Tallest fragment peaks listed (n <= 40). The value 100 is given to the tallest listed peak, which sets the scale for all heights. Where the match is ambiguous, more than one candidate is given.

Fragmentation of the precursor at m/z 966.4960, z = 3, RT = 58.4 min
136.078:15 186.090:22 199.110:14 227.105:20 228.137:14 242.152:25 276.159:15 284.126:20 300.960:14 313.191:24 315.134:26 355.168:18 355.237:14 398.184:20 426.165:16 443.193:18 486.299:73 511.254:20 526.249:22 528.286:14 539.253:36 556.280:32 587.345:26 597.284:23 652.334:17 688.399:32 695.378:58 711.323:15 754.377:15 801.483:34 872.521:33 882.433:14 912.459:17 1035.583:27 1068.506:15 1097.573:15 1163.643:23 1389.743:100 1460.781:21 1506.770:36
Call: ANEAGILENPWNQAPEGAYALTTPIEK
Estimated probability: 99%
Modified residues: none
Chemical formula: C129H197N33O43
Calculated monoisotopic mass: 2896.4243 Da
Matched intensity: 80%
Measured neutral mass: 2896.466 Da
Fragment ions:
136.078 15 immonium Y
186.090 22 b2
199.110 14 int TP
227.105 20 int PE
228.137 14 ?
242.152 25 int AGI
276.159 15 y2
284.126 20 int PEG
300.960 14 ?
313.191 24 ?
315.134 26 b3
355.168 18 int APEG
355.237 14 int AGIL
398.184 20 ?
426.165 16 b5-17
443.193 18 b5
486.299 73 y4
511.254 20 ?
526.249 22 int PWNQ
528.286 14 a6
539.253 36 b6-17
556.280 32 b6
587.345 26 y5
597.284 23 int PWNQA
652.334 17 b7-17
688.399 32 y6
695.378 58 y13(2+)
711.323 15 ?
754.377 15 ?
801.483 34 y7
872.521 33 y8
882.433 14 ?
912.459 17 b9
1035.583 27 y9
1068.506 15 ?
1097.573 15 ?
1163.643 23 y11
1389.743 100 y13
1460.781 21 y14
1506.770 36 ?

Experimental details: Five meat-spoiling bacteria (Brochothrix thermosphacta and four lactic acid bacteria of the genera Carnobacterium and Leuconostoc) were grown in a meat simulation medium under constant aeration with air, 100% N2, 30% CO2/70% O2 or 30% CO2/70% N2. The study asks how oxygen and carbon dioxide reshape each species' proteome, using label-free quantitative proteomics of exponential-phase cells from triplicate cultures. The sample: material: bacterial cells; medium: meat simulation medium; time: exponential growth phase. Enzyme used for proteolysis: trypsin. The instrument was Q Exactive HF-X, and the fragmentation method was HCD.